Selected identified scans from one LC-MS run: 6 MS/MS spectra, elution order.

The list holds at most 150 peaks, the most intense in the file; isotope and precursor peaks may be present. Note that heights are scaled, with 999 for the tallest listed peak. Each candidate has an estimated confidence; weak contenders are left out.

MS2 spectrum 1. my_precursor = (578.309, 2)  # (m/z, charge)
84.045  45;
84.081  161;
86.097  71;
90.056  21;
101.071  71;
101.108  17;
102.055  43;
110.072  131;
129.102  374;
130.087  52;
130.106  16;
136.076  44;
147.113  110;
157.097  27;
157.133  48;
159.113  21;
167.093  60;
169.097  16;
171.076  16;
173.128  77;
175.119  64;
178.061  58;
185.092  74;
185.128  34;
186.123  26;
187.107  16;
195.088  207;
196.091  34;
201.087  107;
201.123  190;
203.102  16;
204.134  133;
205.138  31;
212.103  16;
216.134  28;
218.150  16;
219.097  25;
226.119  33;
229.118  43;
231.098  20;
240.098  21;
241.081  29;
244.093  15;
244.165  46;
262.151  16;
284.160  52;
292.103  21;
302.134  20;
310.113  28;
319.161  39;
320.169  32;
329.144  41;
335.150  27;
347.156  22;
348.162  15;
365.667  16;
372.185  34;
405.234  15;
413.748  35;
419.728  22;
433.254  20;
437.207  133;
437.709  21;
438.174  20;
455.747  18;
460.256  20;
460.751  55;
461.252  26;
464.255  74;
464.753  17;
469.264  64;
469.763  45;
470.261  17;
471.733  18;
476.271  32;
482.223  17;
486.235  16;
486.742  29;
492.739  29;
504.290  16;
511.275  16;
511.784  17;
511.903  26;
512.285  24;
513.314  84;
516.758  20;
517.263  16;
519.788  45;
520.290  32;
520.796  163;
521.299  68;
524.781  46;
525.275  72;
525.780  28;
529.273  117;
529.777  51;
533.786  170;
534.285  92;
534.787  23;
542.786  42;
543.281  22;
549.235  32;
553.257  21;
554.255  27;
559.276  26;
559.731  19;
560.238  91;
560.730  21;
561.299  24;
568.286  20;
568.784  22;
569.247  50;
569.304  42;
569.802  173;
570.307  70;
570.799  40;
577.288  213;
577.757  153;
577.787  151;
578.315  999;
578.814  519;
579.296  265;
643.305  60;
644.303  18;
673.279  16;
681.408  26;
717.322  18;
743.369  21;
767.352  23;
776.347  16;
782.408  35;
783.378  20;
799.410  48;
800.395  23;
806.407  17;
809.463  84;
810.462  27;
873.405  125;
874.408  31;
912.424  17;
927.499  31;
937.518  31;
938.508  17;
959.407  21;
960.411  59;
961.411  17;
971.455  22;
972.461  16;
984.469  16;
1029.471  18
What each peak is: {"90.056": "y1", "219.097": "y2", "347.156": "y3", "643.305": "y6", "799.410": "y7", "927.499": "y8", "464.255": "y8++", "520.796": "y9++", "229.118": "b2", "513.314": "b4", "681.408": "b6", "809.463": "b7", "405.234": "b7++", "937.518": "b8", "469.264": "b8++", "533.786": "b9++", "201.087": "y2-H2O", "329.144": "y3-H2O", "512.285": "y9-NH3++", "460.256": "b8-H2O++", "460.751": "b8-NH3++", "524.781": "b9-H2O++", "525.275": "b9-NH3++", "201.123": "a2", "569.304": "p-H2O++", "569.802": "p-NH3++", "554.255": "internal-PAQQE", "84.045": "Imm-E-H2O", "84.081": "Imm-K-NH3", "86.097": "Imm-L/I", "101.071": "Imm-Q", "101.108": "Imm-K", "102.055": "Imm-E", "461.252": "b8-NH3++ isotope", "464.753": "y8++ isotope", "469.763": "b8++ isotope", "470.261": "b8++ 2nd isotope", "521.299": "y9++ isotope", "525.780": "b9-NH3++ isotope", "534.285": "b9++ isotope", "534.787": "b9++ 2nd isotope", "570.307": "p-NH3++ isotope", "644.303": "y6 isotope", "810.462": "b7 isotope"}
Suggested sequence: DLKRPAQQEA - 99%

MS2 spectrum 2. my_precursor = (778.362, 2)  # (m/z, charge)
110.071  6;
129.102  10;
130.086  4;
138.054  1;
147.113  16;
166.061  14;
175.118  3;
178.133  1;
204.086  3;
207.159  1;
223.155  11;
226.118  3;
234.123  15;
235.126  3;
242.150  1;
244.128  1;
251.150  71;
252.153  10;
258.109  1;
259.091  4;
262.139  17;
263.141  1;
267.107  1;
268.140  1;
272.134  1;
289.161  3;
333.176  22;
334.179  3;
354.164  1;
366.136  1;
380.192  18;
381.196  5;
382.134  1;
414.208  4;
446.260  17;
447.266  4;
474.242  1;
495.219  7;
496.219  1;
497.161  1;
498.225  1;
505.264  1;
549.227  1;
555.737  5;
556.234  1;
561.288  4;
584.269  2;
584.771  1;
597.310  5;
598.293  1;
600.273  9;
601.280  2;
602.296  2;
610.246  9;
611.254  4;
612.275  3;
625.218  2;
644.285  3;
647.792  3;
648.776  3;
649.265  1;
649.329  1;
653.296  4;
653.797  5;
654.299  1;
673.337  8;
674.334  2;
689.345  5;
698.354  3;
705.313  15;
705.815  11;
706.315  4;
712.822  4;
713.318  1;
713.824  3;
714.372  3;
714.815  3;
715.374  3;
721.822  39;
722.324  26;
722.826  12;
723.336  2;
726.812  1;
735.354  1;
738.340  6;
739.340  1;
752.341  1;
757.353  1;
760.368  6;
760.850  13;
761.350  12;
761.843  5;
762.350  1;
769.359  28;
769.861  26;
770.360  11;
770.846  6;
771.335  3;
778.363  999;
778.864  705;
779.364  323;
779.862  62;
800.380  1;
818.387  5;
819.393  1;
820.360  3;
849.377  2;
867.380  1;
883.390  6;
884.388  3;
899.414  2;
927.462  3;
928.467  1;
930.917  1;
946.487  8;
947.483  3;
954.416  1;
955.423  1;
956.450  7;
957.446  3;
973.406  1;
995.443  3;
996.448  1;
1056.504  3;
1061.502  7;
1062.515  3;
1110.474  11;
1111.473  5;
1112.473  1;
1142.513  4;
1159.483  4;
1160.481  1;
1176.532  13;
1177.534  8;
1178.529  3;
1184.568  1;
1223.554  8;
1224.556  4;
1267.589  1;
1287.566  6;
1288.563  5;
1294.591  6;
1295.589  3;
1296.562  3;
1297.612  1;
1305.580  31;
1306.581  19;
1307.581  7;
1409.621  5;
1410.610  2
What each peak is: {"147.113": "y1", "262.139": "y2", "333.176": "y3", "446.260": "y4", "561.288": "y5", "689.345": "y6", "818.387": "y7", "946.487": "y8", "1061.502": "y9", "1176.532": "y10", "1305.580": "y11", "653.296": "y11++", "721.822": "y12++", "251.150": "b2", "380.192": "b3", "495.219": "b4", "610.246": "b5", "738.340": "b6", "867.380": "b7", "995.443": "b8", "498.225": "b8++", "1110.474": "b9", "555.737": "b9++", "1223.554": "b10", "612.275": "b10++", "1294.591": "b11", "647.792": "b11++", "1409.621": "b12", "705.313": "b12++", "129.102": "y1-H2O", "130.086": "y1-NH3", "244.128": "y2-H2O", "800.380": "y7-H2O", "1287.566": "y11-H2O", "644.285": "y11-H2O++", "712.822": "y12-H2O++", "849.377": "b7-H2O", "223.155": "a2", "769.359": "p-H2O++", "778.363": "p++", "258.109": "internal-EQ", "267.107": "internal-HE", "382.134": "internal-HED", "497.161": "internal-HEDD", "110.071": "Imm-H", "252.153": "b2 isotope", "263.141": "y2 isotope", "334.179": "y3 isotope", "381.196": "b3 isotope", "447.266": "y4 isotope", "496.219": "b4 isotope", "556.234": "b9++ isotope", "611.254": "b5 isotope", "653.797": "y11++ isotope", "654.299": "y11++ 2nd isotope", "705.815": "b12++ isotope", "706.315": "b12++ 2nd isotope", "713.318": "y12-H2O++ isotope", "722.324": "y12++ isotope", "722.826": "y12++ 2nd isotope", "739.340": "b6 isotope", "769.861": "p-H2O++ isotope", "770.360": "p-H2O++ 2nd isotope", "778.864": "p++ isotope", "779.364": "p++ 2nd isotope", "779.862": "p++ 3rd isotope", "819.393": "y7 isotope", "947.483": "y8 isotope", "996.448": "b8 isotope", "1111.473": "b9 isotope", "1112.473": "b9 2nd isotope", "1177.534": "y10 isotope", "1178.529": "y10 2nd isotope", "1224.556": "b10 isotope", "1288.563": "y11-H2O isotope", "1295.589": "b11 isotope", "1306.581": "y11 isotope", "1307.581": "y11 2nd isotope"}
Suggested sequence: LHEDDKEQDIADK - 99%

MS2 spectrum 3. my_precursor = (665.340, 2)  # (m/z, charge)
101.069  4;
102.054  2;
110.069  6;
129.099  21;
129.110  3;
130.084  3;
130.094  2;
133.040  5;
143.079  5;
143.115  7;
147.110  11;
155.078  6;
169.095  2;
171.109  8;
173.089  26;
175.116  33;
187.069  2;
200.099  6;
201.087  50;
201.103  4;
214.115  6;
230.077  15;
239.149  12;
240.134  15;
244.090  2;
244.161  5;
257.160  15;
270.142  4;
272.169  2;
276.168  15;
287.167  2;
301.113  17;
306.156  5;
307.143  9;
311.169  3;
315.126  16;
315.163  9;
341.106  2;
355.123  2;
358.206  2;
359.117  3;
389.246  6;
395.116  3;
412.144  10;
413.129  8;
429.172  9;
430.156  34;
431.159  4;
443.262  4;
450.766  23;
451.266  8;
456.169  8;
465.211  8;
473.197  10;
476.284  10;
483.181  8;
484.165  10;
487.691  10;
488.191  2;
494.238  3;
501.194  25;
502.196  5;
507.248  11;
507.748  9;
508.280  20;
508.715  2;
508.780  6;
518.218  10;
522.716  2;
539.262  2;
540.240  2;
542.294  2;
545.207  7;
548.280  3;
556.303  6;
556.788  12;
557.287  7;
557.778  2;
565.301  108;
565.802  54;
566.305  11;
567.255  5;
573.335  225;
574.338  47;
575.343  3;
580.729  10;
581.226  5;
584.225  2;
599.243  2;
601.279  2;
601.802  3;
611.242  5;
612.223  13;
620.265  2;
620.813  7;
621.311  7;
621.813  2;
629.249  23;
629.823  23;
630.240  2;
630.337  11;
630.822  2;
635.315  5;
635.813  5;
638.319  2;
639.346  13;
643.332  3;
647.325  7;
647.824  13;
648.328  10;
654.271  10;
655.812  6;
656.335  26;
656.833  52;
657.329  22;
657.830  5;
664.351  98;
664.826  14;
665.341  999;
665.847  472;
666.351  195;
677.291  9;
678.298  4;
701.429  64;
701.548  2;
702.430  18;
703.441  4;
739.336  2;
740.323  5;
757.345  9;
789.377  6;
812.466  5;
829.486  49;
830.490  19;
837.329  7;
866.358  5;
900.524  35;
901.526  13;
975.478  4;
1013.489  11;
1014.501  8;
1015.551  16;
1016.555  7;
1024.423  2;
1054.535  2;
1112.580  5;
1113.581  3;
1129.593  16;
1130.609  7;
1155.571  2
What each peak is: {"276.168": "y2", "389.246": "y3", "476.284": "y4", "573.335": "y5", "701.429": "y6", "829.486": "y7", "900.524": "y8", "450.766": "y8++", "1015.551": "y9", "508.280": "y9++", "1129.593": "y10", "565.301": "y10++", "629.823": "y11++", "201.087": "b2", "315.126": "b3", "430.156": "b4", "501.194": "b5", "629.249": "b6", "757.345": "b7", "1155.571": "b11", "556.303": "y5-NH3", "812.466": "y7-NH3", "556.788": "y10-NH3++", "620.813": "y11-H2O++", "621.311": "y11-NH3++", "412.144": "b4-H2O", "413.129": "b4-NH3", "483.181": "b5-H2O", "484.165": "b5-NH3", "611.242": "b6-H2O", "612.223": "b6-NH3", "739.336": "b7-H2O", "740.323": "b7-NH3", "473.197": "a5", "656.335": "p-H2O++", "656.833": "p-NH3++", "665.341": "p++", "230.077": "internal-ND", "244.090": "internal-EN", "257.160": "internal-QK", "301.113": "internal-NDA", "341.106": "internal-END-H2O", "359.117": "internal-END", "429.172": "internal-NDAQ", "101.069": "Imm-Q", "102.054": "Imm-E", "431.159": "b4 isotope", "451.266": "y8++ isotope", "502.196": "b5 isotope", "508.780": "y9++ isotope", "557.287": "y10-NH3++ isotope", "565.802": "y10++ isotope", "566.305": "y10++ 2nd isotope", "574.338": "y5 isotope", "575.343": "y5 2nd isotope", "621.813": "y11-NH3++ isotope", "657.329": "p-NH3++ isotope", "657.830": "p-NH3++ 2nd isotope", "665.847": "p++ isotope", "666.351": "p++ 2nd isotope", "702.430": "y6 isotope", "830.490": "y7 isotope", "901.526": "y8 isotope", "1016.555": "y9 isotope"}
Suggested sequence: AENDAQKPSLTR - 99%

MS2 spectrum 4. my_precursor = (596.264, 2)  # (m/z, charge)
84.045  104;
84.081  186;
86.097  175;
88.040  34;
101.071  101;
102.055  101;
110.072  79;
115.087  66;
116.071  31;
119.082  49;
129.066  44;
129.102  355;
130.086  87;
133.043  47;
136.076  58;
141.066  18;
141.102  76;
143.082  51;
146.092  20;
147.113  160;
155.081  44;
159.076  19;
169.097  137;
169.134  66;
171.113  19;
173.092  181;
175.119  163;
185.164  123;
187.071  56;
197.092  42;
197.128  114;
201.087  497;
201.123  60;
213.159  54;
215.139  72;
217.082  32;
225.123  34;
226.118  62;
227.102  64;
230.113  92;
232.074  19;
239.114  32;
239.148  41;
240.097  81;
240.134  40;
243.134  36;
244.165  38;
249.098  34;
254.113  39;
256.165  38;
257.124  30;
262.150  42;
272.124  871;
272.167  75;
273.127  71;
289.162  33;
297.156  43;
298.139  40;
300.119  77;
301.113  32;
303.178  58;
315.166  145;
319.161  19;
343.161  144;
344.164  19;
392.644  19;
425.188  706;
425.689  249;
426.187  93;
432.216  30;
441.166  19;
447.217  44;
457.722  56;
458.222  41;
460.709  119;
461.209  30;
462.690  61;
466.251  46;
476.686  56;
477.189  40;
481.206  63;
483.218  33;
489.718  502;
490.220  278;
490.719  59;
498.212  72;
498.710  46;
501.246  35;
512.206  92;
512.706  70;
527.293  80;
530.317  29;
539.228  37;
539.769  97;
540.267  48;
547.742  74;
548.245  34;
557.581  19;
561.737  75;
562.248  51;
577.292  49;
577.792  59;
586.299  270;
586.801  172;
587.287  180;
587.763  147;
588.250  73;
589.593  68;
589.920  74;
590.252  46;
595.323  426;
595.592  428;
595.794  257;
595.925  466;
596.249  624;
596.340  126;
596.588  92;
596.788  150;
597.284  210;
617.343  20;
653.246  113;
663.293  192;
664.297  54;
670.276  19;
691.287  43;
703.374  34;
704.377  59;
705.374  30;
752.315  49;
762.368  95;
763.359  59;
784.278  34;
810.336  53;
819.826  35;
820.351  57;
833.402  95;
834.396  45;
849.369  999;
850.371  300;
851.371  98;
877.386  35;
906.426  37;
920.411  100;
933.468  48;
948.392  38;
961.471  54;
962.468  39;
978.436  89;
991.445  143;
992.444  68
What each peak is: {"175.119": "y1", "653.246": "y5", "752.315": "y6", "849.369": "y7", "425.188": "y7++", "920.411": "y8", "460.709": "y8++", "991.445": "y9", "201.087": "b2", "272.124": "b3", "343.161": "b4", "254.113": "b3-H2O", "173.092": "a2", "315.166": "a4", "240.134": "internal-AAP", "84.045": "Imm-E-H2O", "102.055": "Imm-E", "133.043": "Imm-C(cam)", "273.127": "b3 isotope", "344.164": "b4 isotope", "425.689": "y7++ isotope", "461.209": "y8++ isotope", "850.371": "y7 isotope", "851.371": "y7 2nd isotope", "992.444": "y9 isotope"}
Suggested sequence: AEAAPVC(cam)C(cam)SAR - 99%

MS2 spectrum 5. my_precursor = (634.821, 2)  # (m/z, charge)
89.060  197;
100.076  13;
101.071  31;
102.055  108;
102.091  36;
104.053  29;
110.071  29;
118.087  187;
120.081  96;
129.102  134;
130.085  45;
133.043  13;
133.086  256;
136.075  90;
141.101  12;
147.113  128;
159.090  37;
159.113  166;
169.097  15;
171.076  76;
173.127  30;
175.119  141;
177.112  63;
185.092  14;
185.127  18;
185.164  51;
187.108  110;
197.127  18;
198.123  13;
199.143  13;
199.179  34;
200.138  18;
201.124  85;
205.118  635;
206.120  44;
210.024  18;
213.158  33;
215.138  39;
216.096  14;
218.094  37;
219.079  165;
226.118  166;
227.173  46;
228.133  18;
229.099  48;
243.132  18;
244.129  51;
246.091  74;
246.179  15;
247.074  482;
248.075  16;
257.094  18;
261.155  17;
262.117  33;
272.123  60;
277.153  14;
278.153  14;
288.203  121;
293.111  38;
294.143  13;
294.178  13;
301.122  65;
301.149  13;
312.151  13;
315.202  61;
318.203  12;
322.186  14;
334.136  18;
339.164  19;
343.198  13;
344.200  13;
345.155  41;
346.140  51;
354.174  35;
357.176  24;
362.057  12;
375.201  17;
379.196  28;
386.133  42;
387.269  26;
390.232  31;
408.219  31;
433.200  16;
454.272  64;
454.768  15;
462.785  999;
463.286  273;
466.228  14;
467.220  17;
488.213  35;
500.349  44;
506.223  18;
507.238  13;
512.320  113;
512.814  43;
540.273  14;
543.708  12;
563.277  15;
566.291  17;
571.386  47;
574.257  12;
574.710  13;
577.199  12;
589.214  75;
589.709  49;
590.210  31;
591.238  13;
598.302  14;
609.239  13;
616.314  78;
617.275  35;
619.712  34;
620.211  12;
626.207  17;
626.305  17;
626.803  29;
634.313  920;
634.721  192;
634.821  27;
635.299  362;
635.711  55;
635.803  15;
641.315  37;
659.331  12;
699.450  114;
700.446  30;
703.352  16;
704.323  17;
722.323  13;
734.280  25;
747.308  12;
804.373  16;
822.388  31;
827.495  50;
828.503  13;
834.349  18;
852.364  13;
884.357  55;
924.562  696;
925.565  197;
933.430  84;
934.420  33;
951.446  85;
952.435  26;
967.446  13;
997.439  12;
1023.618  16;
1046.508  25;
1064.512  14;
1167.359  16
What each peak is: {"118.087": "y1", "205.118": "y2", "318.203": "y3", "187.108": "b2", "244.129": "b3", "343.198": "b4", "659.331": "b8", "822.388": "b9", "951.446": "b10", "1064.512": "b11", "100.076": "y1-H2O", "169.097": "b2-H2O", "226.118": "b3-H2O", "540.273": "b7-H2O", "933.430": "b10-H2O", "1046.508": "b11-H2O", "159.113": "a2", "315.202": "a4", "626.305": "p-NH3++", "634.821": "p++", "216.096": "internal-GGT", "301.149": "internal-SGVG", "102.055": "Imm-E", "136.075": "Imm-Y", "206.120": "y2 isotope"}
Suggested sequence: VSGVGGTTYEISV - 99%

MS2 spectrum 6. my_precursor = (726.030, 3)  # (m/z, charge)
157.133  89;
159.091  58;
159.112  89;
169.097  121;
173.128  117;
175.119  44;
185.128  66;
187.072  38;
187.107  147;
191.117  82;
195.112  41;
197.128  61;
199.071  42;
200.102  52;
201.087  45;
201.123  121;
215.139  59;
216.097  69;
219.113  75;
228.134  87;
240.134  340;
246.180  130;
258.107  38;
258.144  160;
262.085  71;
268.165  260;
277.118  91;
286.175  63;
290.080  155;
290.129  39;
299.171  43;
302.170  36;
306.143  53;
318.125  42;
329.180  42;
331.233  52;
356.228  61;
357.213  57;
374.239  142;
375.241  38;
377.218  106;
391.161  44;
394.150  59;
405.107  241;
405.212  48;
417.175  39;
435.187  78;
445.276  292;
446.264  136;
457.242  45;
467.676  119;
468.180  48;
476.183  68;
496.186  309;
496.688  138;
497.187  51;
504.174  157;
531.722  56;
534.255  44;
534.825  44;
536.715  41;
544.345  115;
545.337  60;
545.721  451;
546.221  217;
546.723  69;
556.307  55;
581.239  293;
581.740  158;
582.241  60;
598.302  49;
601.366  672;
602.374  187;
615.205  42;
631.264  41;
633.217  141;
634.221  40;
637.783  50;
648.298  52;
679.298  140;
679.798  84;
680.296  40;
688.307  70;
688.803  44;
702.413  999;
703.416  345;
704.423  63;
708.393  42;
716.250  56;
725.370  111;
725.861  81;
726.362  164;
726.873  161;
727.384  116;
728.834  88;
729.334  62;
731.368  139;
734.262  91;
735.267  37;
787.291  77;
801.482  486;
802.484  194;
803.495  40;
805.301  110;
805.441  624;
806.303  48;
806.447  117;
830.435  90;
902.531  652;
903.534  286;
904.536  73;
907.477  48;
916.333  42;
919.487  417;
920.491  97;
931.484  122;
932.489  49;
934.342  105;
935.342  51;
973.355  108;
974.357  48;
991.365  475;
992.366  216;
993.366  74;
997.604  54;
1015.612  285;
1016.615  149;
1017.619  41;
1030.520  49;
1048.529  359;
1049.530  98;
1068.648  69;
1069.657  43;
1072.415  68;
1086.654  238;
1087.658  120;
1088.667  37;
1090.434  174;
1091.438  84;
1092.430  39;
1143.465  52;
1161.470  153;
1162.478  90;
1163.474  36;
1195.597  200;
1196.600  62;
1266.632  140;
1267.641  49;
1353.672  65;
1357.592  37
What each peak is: {"246.180": "y2", "374.239": "y3", "445.276": "y4", "544.345": "y5", "601.366": "y6", "702.413": "y7", "801.482": "y8", "902.531": "y9", "1015.612": "y10", "1086.654": "y11", "290.080": "b2", "405.107": "b3", "504.174": "b4", "633.217": "b5", "734.262": "b6", "805.301": "b7", "934.342": "b8", "991.365": "b9", "1090.434": "b10", "1161.470": "b11", "356.228": "y3-H2O", "357.213": "y3-NH3", "997.604": "y10-H2O", "1068.648": "y11-H2O", "534.825": "y11-H2O++", "615.205": "b5-H2O", "716.250": "b6-H2O", "787.291": "b7-H2O", "916.333": "b8-H2O", "973.355": "b9-H2O", "1072.415": "b10-H2O", "1143.465": "b11-H2O", "1357.592": "b13-H2O", "262.085": "a2", "476.183": "a4", "157.133": "internal-AL-CO", "173.128": "internal-TV-CO", "185.128": "internal-AL", "187.072": "internal-EG", "197.128": "internal-LT-H2O", "200.102": "internal-AQ", "201.087": "internal-AE", "201.123": "internal-TV", "215.139": "internal-LT", "228.134": "internal-QV", "240.134": "internal-VTG-H2O", "258.107": "internal-AEG", "258.144": "internal-VTG", "268.165": "internal-ALT-H2O", "286.175": "internal-ALT", "299.171": "internal-VAQ", "302.170": "internal-TVT", "329.180": "internal-TGVA", "375.241": "y3 isotope", "602.374": "y6 isotope", "634.221": "b5 isotope", "703.416": "y7 isotope", "704.423": "y7 2nd isotope", "735.267": "b6 isotope", "802.484": "y8 isotope", "806.303": "b7 isotope", "903.534": "y9 isotope", "904.536": "y9 2nd isotope", "935.342": "b8 isotope", "974.357": "b9-H2O isotope", "992.366": "b9 isotope", "993.366": "b9 2nd isotope", "1016.615": "y10 isotope", "1017.619": "y10 2nd isotope", "1069.657": "y11-H2O isotope", "1087.658": "y11 isotope", "1088.667": "y11 2nd isotope", "1091.438": "b10 isotope", "1162.478": "b11 isotope", "1163.474": "b11 2nd isotope"}
Suggested sequence: C(cam)EDVETAEGVALTVTGVAQVK - 99%

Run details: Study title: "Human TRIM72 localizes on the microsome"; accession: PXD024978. The sample under study is from Homo sapiens. Streptactin affinity purification of 2xStrep-TRIM72 from HEK293T, Superose 6 SEC; microvesicle fraction lysed in SDS, FASP trypsin digest; nano-LC C18 Q Exactive top10 DDA; SEQUEST search of human UniProt. The protein sample was treated with trypsin for digestion. Instrument: Q Exactive (fragmentation by HCD).